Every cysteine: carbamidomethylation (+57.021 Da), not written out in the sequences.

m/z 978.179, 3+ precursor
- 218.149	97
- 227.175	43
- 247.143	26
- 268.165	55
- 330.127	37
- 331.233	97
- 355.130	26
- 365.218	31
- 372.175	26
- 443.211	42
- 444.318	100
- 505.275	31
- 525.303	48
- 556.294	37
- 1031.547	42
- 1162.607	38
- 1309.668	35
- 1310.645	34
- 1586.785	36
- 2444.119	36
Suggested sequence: IIEEAPATIAAPAVFEFMEQCAVLLAK
Match probability: 0.90
Mods: only the fixed ones
Chemical formula: C134H214N30O39S2
Intensity explained: 79%
Cleavages seen: 8 of 26
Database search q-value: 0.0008
Protein: Acetyl-CoA carboxylase 2 (Acacb, E9Q4Z2)
Organism: Mus musculus
Stretches of unproven order: E3-A5, P6-E16, E19-V23, A26-K27
Labelled peaks:
444.318: y(4)
218.149: y(2)
331.233: y(3)
268.165: int(PAV)
525.303: int(PATIAA)
227.175: b(2)
1031.547: y(9)
443.211: int(IEEA)
1162.607: y(10)
330.127: int(EEA)
556.294: b(5)
1309.668: y(11)
372.175: int(IEE)
247.143: int(VF)

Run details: Sample species: Mus musculus. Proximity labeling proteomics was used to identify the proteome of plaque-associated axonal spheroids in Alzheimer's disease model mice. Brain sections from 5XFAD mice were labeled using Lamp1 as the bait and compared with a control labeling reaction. Protease used: trypsin. The instrument was Q Exactive, and the fragmentation method was HCD.